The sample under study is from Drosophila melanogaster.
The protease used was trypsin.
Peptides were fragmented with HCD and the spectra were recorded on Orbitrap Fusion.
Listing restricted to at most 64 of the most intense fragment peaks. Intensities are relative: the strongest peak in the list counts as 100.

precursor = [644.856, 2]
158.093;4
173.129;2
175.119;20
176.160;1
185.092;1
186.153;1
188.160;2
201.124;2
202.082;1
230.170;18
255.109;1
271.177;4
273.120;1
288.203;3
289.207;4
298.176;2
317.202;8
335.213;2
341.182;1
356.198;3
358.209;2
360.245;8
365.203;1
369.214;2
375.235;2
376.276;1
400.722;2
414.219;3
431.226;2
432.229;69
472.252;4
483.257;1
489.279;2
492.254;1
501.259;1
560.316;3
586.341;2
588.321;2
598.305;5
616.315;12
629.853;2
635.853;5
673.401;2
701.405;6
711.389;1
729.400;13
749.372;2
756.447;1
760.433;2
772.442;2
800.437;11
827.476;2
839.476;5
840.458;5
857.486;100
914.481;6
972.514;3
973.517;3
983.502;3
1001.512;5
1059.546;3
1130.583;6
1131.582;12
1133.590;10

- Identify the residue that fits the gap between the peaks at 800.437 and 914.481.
  Spacing 114.044 -> asparagine (N), residue mass 114.043.

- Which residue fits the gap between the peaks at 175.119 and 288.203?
  The spacing comes out at 113.084. That corresponds to leucine or isoleucine (L/I), residue mass 113.084.

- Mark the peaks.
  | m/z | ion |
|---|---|
| 175.119 | y1 +R |
| 288.203 | y2 +L |
| 375.235 | y3 +S |
| 489.279 | y4 +N |
| 560.316 | y5 +A |
| 673.401 | y6 +L |
| 760.433 | y7 +S |
| 857.486 | y8 +P |
| 972.514 | y9 +D |
| 317.202 | b1 +[TMT6plex]-S |
| 432.229 | b2 +D |
| 616.315 | b4 +PS |
| 729.400 | b5 +L |
| 800.437 | b6 +A |
| 914.481 | b7 +N |
| 1001.512 | b8 +S |
| 158.093 | y1-NH3 |
| 271.177 | y2-NH3 |
| 358.209 | y3-NH3 |
| 472.252 | y4-NH3 |
| 839.476 | y8-H2O |
| 840.458 | y8-NH3 |
| 414.219 | b2-H2O |
| 598.305 | b4-H2O |
| 711.389 | b5-H2O |
| 983.502 | b8-H2O |
| 289.207 | a1 |
| 588.321 | a4 |
| 701.405 | a5 |
| 772.442 | a6 |
| 973.517 | a8 |
| 635.853 | precursor-H2O++ |
| 173.129 | int SL-CO |
| 185.092 | int PS |
| 201.124 | int SL |
| 202.082 | int NS |
| 255.109 | int ANS-H2O |
| 273.120 | int ANS |
| 298.176 | int PSL |
| 369.214 | int PSLA |
| 483.257 | int PSLAN |
| 230.170 | whole tag |

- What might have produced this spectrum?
  [TMT6plex]-SDPSLANSLR, probability 99%